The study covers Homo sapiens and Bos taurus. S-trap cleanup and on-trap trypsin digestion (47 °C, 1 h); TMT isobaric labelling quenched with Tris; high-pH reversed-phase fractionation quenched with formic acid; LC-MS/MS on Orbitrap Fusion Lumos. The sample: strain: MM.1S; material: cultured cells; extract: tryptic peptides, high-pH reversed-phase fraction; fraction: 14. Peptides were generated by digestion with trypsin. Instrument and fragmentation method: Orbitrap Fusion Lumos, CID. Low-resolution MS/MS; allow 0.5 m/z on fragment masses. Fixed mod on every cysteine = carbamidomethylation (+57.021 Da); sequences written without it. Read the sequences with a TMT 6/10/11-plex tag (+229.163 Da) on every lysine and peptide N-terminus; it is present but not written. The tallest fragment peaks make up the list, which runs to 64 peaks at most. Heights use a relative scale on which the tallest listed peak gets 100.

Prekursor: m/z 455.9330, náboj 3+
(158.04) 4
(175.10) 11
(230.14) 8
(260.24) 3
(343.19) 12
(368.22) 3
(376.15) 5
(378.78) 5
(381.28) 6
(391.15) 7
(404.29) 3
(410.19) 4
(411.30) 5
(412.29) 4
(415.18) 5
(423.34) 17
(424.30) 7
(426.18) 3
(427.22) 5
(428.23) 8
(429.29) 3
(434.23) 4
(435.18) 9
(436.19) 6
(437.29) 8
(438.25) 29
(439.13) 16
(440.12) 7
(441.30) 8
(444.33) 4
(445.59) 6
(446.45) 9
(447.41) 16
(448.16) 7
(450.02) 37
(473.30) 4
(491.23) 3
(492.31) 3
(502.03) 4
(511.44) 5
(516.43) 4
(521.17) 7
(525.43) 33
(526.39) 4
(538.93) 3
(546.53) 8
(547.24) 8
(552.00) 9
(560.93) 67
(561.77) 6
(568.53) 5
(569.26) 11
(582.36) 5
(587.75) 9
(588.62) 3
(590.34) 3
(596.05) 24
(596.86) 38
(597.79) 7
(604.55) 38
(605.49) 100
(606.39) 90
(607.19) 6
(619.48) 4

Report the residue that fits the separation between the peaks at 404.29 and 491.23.
The observed gap, 86.94, agrees with the residue mass of serine (S), 87.03.

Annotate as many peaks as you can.
175.10 y1+ +R
404.29 y4+ +SAA
491.23 y5+ +S
605.49 y6+ +N
438.25 b4++
560.93 b7++ +SSA
552.00 b7-H2O++
525.43 y8++ or b6++
450.02 prec-H2O+++

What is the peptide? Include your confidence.
SKSNSSAAR (confidence 98%)

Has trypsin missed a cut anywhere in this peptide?
Yes, 1; the enzyme did not cut after K2.

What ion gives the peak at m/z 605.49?
m/z 605.49: y6+, the last 6 residues (NSSAAR), charge 1+.

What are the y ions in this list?
y1, y4, y5 and y6.

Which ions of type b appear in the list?
b4 and b7.